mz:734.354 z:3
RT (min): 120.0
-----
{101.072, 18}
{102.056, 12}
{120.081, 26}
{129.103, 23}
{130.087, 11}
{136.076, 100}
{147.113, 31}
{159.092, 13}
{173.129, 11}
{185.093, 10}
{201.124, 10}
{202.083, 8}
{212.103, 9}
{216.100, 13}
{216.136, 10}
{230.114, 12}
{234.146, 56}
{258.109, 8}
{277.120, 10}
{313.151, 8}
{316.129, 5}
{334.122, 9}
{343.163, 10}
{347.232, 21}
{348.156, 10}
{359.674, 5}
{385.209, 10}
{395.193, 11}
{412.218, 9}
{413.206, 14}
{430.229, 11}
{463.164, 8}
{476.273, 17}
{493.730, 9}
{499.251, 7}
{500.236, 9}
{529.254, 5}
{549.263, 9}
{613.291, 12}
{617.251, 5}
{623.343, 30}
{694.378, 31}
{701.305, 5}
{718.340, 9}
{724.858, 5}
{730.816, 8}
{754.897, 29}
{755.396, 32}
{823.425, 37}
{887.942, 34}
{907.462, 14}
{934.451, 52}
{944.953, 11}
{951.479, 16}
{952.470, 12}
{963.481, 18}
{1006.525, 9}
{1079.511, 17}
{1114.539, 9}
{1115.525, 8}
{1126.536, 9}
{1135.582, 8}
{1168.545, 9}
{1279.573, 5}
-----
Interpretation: (+42.01)-QTTVSNSQQAYQEAFEISK (0.99)
PTMs: acetylation on the N-terminus
Calculated monoisotopic mass: 2200.0284 Da
Share of listed intensity explained: 60%
Cleavages seen: 9 of 18
Protein match: 14-3-3 protein beta/alpha (YWHAB, P31946)
Position in protein: 141-159
Observed mass: 2200.040 Da
Order taken from the database: Q1-A10
Identified fragments: [(147.113, "y1"), (234.146, "y2"), (347.232, "y3"), (476.273, "y4"), (623.343, "y5"), (694.378, "y6"), (823.425, "y7"), (412.218, "y7^2+"), (951.479, "y8"), (1114.539, "y9"), (129.103, "y1-18"), (130.087, "y1-17"), (216.136, "y2-18"), (934.451, "y8-17"), (549.263, "y9-17^2+"), (1168.545, "y10-17"), (173.129, "internal TV-28"), (201.124, "internal TV"), (202.083, "internal SN"), (216.100, "internal SQ"), (230.114, "internal QE-28"), (258.109, "internal QE"), (277.120, "internal FE"), (348.156, "internal EAF"), (101.072, "imm(Q)"), (102.056, "imm(E)"), (120.081, "imm(F)"), (136.076, "imm(Y)")]

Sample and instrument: Sample: Homo sapiens. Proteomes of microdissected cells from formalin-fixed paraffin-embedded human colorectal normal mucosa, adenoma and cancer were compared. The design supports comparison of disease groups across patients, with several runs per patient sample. Recorded for this sample: material: colorectal tissue, microdissected cells (FFPE); clinical group: adenoma. The proteins underwent trypsin digestion. Dissociation method: HCD.